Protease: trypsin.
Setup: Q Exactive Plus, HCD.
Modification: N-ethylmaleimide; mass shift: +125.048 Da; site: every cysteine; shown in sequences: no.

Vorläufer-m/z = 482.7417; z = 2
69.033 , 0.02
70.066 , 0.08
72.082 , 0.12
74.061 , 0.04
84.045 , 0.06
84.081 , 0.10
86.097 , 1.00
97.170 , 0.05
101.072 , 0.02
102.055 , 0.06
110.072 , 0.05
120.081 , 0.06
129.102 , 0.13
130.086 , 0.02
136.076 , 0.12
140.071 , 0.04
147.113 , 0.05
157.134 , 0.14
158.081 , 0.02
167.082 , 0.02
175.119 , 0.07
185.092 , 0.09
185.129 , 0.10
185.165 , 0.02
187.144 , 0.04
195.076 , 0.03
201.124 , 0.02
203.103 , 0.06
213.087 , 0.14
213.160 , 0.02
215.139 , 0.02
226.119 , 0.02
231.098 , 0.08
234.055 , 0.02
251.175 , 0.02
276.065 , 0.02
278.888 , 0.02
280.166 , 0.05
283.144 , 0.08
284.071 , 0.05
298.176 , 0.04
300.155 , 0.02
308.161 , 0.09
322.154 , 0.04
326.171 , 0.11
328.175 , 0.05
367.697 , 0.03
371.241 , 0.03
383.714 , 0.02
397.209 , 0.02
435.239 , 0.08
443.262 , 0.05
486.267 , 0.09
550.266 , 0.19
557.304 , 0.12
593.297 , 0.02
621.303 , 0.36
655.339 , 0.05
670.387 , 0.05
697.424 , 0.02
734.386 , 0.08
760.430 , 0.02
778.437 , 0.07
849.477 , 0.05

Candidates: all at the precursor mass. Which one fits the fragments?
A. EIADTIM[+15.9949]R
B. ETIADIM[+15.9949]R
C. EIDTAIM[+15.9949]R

B, peptide ETIADIM[+15.9949]R. Matching the b and y ions to the spectrum gives 3 for A, 8 for B and 3 for C.

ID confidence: almost certain, 99%
Identified fragments: 175.119 = y1, 322.154 = y2, 435.239 = y3, 550.266 = y4, 621.303 = y5, 734.386 = y6, 367.697 = y6++, 231.098 = b2, 371.241 = y3-CH4SO, 486.267 = y4-CH4SO, 557.304 = y5-CH4SO, 670.387 = y6-CH4SO, 213.087 = b2-H2O, 326.171 = b3-H2O, 397.209 = b4-H2O, 102.055 = a1, 203.103 = a2, 157.134 = internal IA-CO, 185.129 = internal IA, 187.144 = internal TI-CO, 215.139 = internal TI, 300.155 = internal IAD, 74.061 = Imm-T, 84.045 = Imm-E-H2O, 86.097 = Imm-L/I